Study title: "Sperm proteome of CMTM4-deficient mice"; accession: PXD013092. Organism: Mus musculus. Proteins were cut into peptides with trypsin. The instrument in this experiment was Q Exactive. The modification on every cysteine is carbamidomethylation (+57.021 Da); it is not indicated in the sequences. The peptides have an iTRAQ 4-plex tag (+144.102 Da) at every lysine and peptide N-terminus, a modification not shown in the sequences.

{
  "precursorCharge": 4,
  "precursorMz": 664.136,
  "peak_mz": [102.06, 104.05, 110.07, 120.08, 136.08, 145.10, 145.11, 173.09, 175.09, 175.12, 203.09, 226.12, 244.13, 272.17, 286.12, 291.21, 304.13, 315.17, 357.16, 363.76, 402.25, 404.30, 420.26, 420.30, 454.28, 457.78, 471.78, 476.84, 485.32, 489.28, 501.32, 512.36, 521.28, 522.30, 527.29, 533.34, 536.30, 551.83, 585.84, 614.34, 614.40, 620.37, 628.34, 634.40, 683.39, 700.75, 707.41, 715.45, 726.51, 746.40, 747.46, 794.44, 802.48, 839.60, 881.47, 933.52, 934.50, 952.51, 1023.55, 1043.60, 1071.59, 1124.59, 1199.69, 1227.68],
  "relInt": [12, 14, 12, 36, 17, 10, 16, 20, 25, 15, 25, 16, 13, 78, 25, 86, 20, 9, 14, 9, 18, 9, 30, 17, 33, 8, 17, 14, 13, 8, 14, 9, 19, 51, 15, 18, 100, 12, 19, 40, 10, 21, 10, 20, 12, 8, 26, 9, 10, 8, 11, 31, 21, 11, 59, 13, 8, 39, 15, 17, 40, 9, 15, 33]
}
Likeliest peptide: KPLVIIAEDVDGEALSTLVLNR (fairly confident)
Formula: C113[13C]6H205N29[15N]2O36
Share of listed intensity explained: 15%
From protein: 60 kDa heat shock protein, mitochondrial (Hspd1, P63038)
Species: Mus musculus
Precursor neutral mass: 2652.515 Da
Residues the ladder does not order: K1-V4, E8-D9, V10-L15, L20-N21
Peak identities: 102.06: Imm-E, 145.11: tag ion, 175.12: y1, 363.76: b4++, 402.25: y3, 420.30: b5++, 476.84: b6++, 501.32: y4, 512.36: b7++, 614.40: y5, 634.40: b9++, 715.45: y6, 726.51: b4, 802.48: y7, 839.60: b5